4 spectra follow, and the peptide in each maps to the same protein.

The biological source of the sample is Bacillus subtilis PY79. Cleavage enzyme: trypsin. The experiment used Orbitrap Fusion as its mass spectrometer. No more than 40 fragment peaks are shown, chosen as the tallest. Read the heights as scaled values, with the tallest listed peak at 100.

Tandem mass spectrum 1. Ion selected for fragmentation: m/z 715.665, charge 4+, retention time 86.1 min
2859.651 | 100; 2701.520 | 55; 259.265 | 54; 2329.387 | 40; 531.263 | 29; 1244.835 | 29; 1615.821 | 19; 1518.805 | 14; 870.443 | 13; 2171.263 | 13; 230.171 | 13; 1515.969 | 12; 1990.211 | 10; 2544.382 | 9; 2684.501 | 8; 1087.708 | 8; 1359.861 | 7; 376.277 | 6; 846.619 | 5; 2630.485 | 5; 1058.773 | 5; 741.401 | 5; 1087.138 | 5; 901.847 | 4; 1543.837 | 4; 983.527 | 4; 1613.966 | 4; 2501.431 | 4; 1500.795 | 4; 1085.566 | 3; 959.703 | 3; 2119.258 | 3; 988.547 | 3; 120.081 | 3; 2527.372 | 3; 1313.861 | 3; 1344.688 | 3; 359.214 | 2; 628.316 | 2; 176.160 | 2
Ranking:
- (tmt)-EGDPLEIFVDRDGEVILK(tmt)K(tmt), 99%
What each peak is: immonium F at 120.081; cleaved tag at 230.171; b_1 at 359.214; y_1 at 376.277; b_3 at 531.263; b_4 at 628.316; b_5 at 741.401; y_3 at 846.619; b_6 at 870.443; y_4 at 959.703; b_7 at 983.527; y_5 at 1058.773; y_7 at 1244.835; b_10 at 1344.688; y_8 at 1359.861; b_11 at 1500.795; y_9 at 1515.969; y_10-17 at 1613.966; b_12 at 1615.821; y_13 at 1990.211; y_14 at 2119.258; y_16 at 2329.387; y_18 at 2501.431; precursor at 2859.651

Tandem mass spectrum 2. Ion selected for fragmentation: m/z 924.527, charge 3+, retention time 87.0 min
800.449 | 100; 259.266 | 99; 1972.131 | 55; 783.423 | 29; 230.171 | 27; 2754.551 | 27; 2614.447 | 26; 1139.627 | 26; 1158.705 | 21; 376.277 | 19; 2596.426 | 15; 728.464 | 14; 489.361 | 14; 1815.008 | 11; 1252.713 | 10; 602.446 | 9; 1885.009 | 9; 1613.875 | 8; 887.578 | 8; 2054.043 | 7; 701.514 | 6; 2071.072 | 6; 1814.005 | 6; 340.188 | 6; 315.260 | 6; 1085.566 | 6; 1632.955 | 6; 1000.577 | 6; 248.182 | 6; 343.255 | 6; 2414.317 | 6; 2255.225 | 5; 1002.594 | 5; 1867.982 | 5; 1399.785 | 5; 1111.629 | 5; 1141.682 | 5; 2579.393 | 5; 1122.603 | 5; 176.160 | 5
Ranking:
- (tmt)-IREGDPLEIFVDRDGEVILK(tmt), 99%
What each peak is: cleaved tag at 230.171; a_1 at 315.260; internal PLE at 340.188; b_1 at 343.255; y_1 at 376.277; y_2 at 489.361; y_3 at 602.446; y_4 at 701.514; b_5-17 at 783.423; b_5 at 800.449; y_6 at 887.578; b_17^2+ at 1085.566; a_8 at 1111.629; b_8-17 at 1122.603; b_8 at 1139.627; y_8-17 at 1141.682; y_8 at 1158.705; b_9 at 1252.713; b_10 at 1399.785; b_12 at 1613.875; y_12 at 1632.955; b_14-17 at 1867.982; b_14 at 1885.009; y_15 at 1972.131; b_16-17 at 2054.043; b_16 at 2071.072; y_18-18 at 2255.225

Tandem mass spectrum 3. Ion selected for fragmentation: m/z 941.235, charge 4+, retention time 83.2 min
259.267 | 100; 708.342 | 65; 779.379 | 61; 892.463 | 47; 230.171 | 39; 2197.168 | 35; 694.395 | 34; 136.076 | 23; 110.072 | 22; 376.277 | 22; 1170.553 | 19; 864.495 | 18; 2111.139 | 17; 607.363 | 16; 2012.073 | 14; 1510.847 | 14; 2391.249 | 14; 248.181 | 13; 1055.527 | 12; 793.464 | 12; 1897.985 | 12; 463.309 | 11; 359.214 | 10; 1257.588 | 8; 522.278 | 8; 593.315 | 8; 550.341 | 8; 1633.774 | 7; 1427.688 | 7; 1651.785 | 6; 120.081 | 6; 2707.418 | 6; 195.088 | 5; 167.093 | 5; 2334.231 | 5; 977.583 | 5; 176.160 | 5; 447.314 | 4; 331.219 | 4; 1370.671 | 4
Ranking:
- (tmt)-EYADALYDSLGHSVLIC(cam)DRDVYIAVSGSSK(tmt), 99%
What each peak is: immonium H at 110.072; immonium Y at 136.076; internal GH-28 at 167.093; internal GH at 195.088; cleaved tag at 230.171; a_1 at 331.219; b_1 at 359.214; y_1 at 376.277; y_2 at 463.309; b_2 at 522.278; y_3 at 550.341; b_3 at 593.315; y_4 at 607.363; y_5 at 694.395; b_4 at 708.342; b_5 at 779.379; y_6 at 793.464; y_7 at 864.495; b_6 at 892.463; y_8 at 977.583; b_7 at 1055.527; b_8 at 1170.553; b_9 at 1257.588; b_10 at 1370.671; b_11 at 1427.688; y_12 at 1510.847; b_13-18 at 1633.774; b_13 at 1651.785; y_16 at 2012.073; y_17 at 2111.139; y_23 at 2707.418

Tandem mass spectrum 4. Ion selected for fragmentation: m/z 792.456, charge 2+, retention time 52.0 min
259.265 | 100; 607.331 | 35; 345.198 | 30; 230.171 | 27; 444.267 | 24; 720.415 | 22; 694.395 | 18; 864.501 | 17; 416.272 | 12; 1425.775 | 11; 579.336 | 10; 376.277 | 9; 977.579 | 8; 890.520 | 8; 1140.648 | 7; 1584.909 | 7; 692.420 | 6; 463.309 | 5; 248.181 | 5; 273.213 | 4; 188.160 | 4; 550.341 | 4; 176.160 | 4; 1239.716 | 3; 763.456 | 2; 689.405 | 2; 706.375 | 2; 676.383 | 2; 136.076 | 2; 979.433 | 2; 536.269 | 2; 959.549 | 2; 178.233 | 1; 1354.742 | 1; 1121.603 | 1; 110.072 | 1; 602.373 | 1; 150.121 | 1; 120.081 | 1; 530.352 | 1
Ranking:
- (tmt)-DVYIAVSGSSK(tmt), 99%
What each peak is: immonium Y at 136.076; cleaved tag at 230.171; b_1 at 345.198; y_1 at 376.277; a_2 at 416.272; b_2 at 444.267; y_2 at 463.309; y_3 at 550.341; a_3 at 579.336; b_3 at 607.331; y_5-18 at 676.383; a_4 at 692.420; y_5 at 694.395; b_4 at 720.415; y_7 at 864.501; b_6 at 890.520; b_7-18 at 959.549; y_8 at 977.579; b_9 at 1121.603; y_9 at 1140.648; y_10 at 1239.716

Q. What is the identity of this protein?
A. Stage V sporulation protein T (spoVT, P37554).

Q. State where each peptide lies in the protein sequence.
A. IREGDPLEIFVDRDGEVILK (28-47), EGDPLEIFVDRDGEVILKK (30-48), EYADALYDSLGHSVLICDRDVYIAVSGSSK (61-90), DVYIAVSGSSK (80-90).

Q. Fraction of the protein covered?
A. 29% coverage, from 51 of 178 residues.